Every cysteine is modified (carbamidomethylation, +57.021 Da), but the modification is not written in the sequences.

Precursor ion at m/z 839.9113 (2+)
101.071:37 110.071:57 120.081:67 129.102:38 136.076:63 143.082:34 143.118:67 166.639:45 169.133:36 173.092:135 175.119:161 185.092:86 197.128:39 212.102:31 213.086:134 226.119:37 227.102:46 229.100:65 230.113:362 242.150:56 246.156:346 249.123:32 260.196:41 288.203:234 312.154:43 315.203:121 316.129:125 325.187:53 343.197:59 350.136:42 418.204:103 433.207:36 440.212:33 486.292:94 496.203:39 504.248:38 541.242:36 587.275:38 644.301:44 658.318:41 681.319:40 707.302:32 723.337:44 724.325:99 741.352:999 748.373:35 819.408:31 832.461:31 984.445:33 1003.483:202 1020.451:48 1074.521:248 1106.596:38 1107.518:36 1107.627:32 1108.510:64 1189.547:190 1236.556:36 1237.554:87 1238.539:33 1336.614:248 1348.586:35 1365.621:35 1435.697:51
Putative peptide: TAGIFDAYVPPEGDAR - confident, 99%
Error: +4.9 ppm
Matched intensity: 66%
From protein: Large ribosomal subunit protein mL45 (MRPL45, Q9BRJ2)
Location: 81-96
Measured neutral mass: 1677.808 Da
Residues the ladder does not order: T1-A2, Y8-V9, P11-E12, G13-D14
Peak assignments: F immonium 120.08 | Y immonium 136.08 | internal VP-CO 169.13 | b2 173.09 | y1 175.12 | internal VP 197.13 | b3-H2O 212.10 | internal PE 227.10 | b3 230.11 | internal AGI 242.15 | y2 246.16 | a4 315.20 | b4-H2O 325.19 | b4 343.20 | internal DAY 350.14 | y4 418.20 | internal GIFD 433.21 | internal PPEGD 496.20 | y6 644.30 | b7-H2O 658.32 | y7-H2O 723.34 | y7-NH3 724.33 | y7 741.35 | y9 1003.48 | y10 1074.52 | y11 1189.55 | y12 1336.61

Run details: Organism: Homo sapiens. Sample details: clinical group: histologically normal; time: adult; material: heart; extract: basic reversed-phase peptide fractionation; method: basic reversed-phase fractionation, LTQ Orbitrap Velos; fraction: 06. The fragmentation method was HCD.